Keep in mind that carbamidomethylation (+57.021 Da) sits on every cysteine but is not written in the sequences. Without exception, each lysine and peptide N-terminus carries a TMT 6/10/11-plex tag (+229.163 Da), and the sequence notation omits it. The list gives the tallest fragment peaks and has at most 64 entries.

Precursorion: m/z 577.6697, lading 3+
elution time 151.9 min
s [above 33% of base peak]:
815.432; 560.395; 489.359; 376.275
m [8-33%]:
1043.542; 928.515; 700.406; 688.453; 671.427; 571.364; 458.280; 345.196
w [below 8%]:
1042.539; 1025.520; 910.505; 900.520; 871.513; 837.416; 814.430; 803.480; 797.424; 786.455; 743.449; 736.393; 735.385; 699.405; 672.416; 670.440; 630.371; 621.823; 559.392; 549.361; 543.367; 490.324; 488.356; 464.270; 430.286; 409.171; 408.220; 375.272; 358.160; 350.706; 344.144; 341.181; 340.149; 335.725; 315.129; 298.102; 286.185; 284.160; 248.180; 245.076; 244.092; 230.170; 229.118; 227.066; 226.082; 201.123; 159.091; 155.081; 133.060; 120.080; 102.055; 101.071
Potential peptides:
#1 DILEDLDQALK (confident)
Chemical formula: C71[13C]8H133N15[15N]2O25
Calculated mass: 1729.9868 Da
Precursor error: +0.3 ppm
Explained intensity: 87%
Bond coverage: 10 of 10
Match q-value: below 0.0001
Taxon: Felis catus
Observed mass: 1729.987 Da
Matched peaks: 101.071 [immonium Q], 102.055 [immonium E], 201.123 [internal DL-28], 227.066 [internal ED-18], 229.118 [internal DL], 230.170 [cleaved tag], 244.092 [internal DQ], 245.076 [internal ED], 315.129 [internal DQA], 340.149 [internal LED-18], 344.144 [internal DLD], 345.196 [b1], 358.160 [internal LED], 376.275 [y1], 430.286 [a2], 458.280 [b2], 489.359 [y2], 543.367 [a3], 560.395 [y3], 571.364 [b3], 670.440 [y4-18], 671.427 [y4-17], 672.416 [a4], 688.453 [y4], 700.406 [b4], 786.455 [y5-17], 797.424 [b5-18], 803.480 [y5], 815.432 [b5], 900.520 [a6], 910.505 [b6-18], 928.515 [b6], 1043.542 [b7]

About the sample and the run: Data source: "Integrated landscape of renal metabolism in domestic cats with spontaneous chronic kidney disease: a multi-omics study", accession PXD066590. Species: Felis catus. Sample conditions: material: kidney cortex. The sample was digested using trypsin. MS instrument: Orbitrap Fusion Lumos.